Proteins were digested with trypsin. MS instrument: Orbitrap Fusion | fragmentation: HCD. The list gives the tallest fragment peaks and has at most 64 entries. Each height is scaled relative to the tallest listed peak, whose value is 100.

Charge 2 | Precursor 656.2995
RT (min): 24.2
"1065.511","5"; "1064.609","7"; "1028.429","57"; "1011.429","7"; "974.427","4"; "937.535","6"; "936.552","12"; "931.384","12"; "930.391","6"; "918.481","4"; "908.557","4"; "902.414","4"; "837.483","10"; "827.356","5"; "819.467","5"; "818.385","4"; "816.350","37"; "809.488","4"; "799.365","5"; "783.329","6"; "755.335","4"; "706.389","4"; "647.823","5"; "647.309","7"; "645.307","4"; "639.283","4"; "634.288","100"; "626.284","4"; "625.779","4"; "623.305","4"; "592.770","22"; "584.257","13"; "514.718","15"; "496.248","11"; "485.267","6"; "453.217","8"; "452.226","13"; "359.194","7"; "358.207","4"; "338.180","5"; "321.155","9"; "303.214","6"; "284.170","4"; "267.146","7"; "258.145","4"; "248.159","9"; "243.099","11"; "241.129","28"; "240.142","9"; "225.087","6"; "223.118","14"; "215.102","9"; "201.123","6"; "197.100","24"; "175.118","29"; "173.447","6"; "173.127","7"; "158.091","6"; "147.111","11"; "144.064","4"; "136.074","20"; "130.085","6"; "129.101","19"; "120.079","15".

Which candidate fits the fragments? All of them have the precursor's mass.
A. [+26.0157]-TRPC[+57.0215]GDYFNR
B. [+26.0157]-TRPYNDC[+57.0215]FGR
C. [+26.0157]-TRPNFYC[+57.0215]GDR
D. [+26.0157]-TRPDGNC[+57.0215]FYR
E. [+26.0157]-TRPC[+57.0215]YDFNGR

Answer: D

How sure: highly likely
Ion assignments:
m/z 175.118: y1
m/z 338.180: y2
m/z 816.350: y6
m/z 931.384: y7
m/z 1028.429: y8
m/z 514.718: y8^2
m/z 592.770: y9^2
m/z 284.170: b2
m/z 496.248: b4
m/z 827.356: b7
m/z 974.427: b8
m/z 158.091: y1-NH3
m/z 321.155: y2-NH3
m/z 584.257: y9-NH3^2
m/z 267.146: b2-NH3
m/z 120.079: imm. F
m/z 136.074: imm. Y